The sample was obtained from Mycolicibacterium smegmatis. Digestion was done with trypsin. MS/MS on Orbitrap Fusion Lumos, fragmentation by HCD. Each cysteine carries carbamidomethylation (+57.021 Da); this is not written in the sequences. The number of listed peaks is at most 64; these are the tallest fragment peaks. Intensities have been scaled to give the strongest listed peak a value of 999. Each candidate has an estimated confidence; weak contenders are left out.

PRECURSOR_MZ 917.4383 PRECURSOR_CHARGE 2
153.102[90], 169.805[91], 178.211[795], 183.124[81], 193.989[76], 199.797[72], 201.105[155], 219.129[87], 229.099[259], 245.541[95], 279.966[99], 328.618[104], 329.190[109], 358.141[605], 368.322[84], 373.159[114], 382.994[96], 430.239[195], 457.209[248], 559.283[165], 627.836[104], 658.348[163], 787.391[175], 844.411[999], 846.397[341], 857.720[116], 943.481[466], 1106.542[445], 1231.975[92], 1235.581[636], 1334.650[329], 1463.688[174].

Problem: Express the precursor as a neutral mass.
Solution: (m/z − 1.00728) × 2 = 1832.862 Da.

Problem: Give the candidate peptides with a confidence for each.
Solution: AAPMEVEYVGEVETGPR
Probability: 99%

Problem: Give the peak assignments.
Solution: internal PM-CO 201.105, internal PM 229.099, y3 329.190, internal PME 358.141, y4 430.239, internal PMEV 457.209, y5 559.283, y6 658.348, y7 787.391, y8 844.411, y15²⁺ 846.397, y9 943.481, y10 1106.542, y11 1235.581, y12 1334.650, y13 1463.688

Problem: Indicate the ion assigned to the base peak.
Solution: The peak at m/z 844.411 is assigned to y8, which represents the last 8 residues (GEVETGPR), charge 1+.

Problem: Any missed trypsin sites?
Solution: Missed cleavages: none.

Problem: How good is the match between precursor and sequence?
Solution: We calculate m/z 917.4380, so the error is +0.3 ppm.